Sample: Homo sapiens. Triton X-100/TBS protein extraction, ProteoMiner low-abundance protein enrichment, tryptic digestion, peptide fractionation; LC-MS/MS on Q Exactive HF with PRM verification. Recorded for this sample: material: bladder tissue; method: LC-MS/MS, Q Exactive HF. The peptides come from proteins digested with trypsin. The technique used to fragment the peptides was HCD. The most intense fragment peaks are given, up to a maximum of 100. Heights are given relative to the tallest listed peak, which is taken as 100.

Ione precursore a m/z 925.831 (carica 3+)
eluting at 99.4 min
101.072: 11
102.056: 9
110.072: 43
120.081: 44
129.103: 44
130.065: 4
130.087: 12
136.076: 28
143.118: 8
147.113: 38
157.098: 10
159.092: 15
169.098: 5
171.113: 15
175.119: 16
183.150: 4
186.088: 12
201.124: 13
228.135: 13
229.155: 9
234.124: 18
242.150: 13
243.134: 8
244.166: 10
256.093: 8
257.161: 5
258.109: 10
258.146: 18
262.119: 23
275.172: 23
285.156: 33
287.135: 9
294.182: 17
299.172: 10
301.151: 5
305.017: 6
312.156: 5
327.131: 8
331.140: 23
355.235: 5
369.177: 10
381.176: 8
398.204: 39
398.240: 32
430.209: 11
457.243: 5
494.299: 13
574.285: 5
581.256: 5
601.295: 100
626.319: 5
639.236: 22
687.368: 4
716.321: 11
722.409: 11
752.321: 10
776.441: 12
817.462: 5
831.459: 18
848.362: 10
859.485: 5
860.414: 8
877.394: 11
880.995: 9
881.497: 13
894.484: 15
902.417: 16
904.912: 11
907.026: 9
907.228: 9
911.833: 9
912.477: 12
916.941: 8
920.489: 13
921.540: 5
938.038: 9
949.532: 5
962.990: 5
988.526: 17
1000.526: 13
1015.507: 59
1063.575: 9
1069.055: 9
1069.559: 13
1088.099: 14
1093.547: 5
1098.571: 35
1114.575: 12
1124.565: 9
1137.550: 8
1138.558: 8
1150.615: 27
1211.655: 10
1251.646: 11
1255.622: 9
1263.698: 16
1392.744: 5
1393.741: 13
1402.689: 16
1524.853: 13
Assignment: [+43.0058]-LAGLLQHPDPIVINHVISVDPNDQK
Confidence in the match: near certain
PTMs: carbamylation on the N-terminus; Share of listed intensity explained: 49%; Cleavages seen: 15 of 24; From protein: SWI/SNF-related matrix-associated actin-dependent regulator of chromatin subfamily D member 2 (SMARCD2, Q92925); Precursor neutral mass: 2774.471 Da
Peak labels:
m/z 601.295: y5
m/z 1015.507: y9
m/z 129.103: a1
m/z 110.072: Imm-H
m/z 147.113: y1
m/z 285.156: b3
m/z 398.240: b4
m/z 275.172: y2
m/z 258.146: y2-NH3
m/z 831.459: b15^2
m/z 988.526: b9
m/z 902.417: y8
m/z 894.484: y16^2
m/z 171.113: GL internal
m/z 1088.099: b20^2
m/z 242.150: LQ internal
m/z 1069.559: y19^2 M+1
m/z 1524.853: b14
m/z 228.135: b2
m/z 881.497: b16^2 M+1
m/z 201.124: IS internal
m/z 1000.526: y18^2
m/z 776.441: b7
m/z 130.087: y1-NH3
m/z 1114.575: y10
m/z 101.072: Imm-Q
m/z 716.321: y6
m/z 157.098: b1
m/z 880.995: b16^2
m/z 1124.565: y20-NH3^2
m/z 1069.055: y19^2
m/z 143.118: GL-CO internal
m/z 327.131: DPN internal
m/z 626.319: y11^2
m/z 257.161: a3
m/z 301.151: y5^2
m/z 355.235: LLQ internal
m/z 312.156: VDP internal
Looks chimeric with: NFSVFYYEILNSPEK, 2+, precursor 925.45. Ions: b2 262.119, y5 574.285, y6 687.368, y10 1255.622, y11 1402.689